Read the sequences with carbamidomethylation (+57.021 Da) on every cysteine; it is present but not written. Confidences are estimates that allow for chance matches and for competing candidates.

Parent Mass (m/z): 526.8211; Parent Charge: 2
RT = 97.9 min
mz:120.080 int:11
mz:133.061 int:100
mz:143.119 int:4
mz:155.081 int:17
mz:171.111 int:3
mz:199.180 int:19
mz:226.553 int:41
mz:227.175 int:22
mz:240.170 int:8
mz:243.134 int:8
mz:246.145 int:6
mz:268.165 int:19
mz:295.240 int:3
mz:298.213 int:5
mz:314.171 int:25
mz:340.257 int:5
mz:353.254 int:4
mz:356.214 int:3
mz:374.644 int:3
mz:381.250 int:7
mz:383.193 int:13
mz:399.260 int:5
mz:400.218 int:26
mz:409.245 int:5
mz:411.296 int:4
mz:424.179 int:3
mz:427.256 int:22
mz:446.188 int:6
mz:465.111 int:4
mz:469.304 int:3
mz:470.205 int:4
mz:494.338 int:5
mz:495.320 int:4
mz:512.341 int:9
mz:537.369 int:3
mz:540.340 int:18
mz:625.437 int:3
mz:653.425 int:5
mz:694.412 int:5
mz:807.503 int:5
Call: LILEALPGIN
ID confidence: 0.99
Mods: none
Elemental formula: C49H85N11O14
Precursor mass error: -0.1 ppm
Bonds covered: 7 of 9
Protein: RnfABCDGE type electron transport complex subunit B (CBS1_06630, A0ABX5QSF1)
Taxon: Fervidobacterium changbaicum
Neutral mass: 1051.628 Da
Termini: one end was not made by the enzyme
Peak identities: 133.061 [y1 +N], 246.145 [y2 +I], 400.218 [y4 +PG], 227.175 [b2 +LI], 340.257 [b3 +L], 469.304 [b4 +E], 540.340 [b5 +A], 653.425 [b6 +L], 807.503 [b8 +PG], 383.193 [y4-NH3], 199.180 [a2], 512.341 [a5], 143.119 [int(GI-CO)], 155.081 [int(PG)], 171.111 [int(GI)], 243.134 [int(LE)], 268.165 [int(LPG)], 314.171 [int(LEA)], 381.250 [int(LPGI)], 427.256 [int(ILEA)]

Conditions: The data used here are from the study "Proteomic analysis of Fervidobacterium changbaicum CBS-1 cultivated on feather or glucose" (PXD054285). The origin of the sample is Fervidobacterium changbaicum. Sample conditions: strain: CBS-1; genome: CP026721. The enzyme used for digestion was trypsin. Source instrument: Orbitrap Exploris 480.